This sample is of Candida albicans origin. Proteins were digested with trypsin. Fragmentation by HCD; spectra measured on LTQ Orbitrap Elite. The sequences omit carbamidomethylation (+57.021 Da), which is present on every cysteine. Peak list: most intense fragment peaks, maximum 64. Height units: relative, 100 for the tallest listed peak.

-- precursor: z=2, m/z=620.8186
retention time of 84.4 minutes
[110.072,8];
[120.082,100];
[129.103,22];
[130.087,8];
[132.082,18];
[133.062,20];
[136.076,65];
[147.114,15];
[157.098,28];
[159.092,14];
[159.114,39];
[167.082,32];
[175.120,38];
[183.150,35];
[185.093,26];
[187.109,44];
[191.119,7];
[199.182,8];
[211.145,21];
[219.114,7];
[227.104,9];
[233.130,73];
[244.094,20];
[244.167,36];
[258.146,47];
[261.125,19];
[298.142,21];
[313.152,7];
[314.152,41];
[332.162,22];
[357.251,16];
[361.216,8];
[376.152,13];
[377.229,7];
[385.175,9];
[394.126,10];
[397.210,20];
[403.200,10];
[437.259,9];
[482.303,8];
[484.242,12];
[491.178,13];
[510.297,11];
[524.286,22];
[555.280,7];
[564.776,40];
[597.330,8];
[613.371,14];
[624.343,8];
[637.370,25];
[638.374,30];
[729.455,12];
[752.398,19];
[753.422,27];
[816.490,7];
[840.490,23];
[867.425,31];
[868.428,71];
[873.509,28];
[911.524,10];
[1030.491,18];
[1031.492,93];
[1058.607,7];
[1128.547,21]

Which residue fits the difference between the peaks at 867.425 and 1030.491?
The peaks are 163.066 apart, matching tyrosine (Y) with residue mass 163.063.

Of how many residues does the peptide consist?
Length: 10 residues.

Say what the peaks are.
imm(Y) at 136.076; y1 at 175.120; a2 at 183.150; y7 at 867.425; y5 at 637.370; y4 at 524.286; b2 at 211.145; y6 at 752.398; y8 at 1030.491

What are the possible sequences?
LPYDDIYSVR
Reliability: near certain
Other contenders: none

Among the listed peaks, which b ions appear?
b2.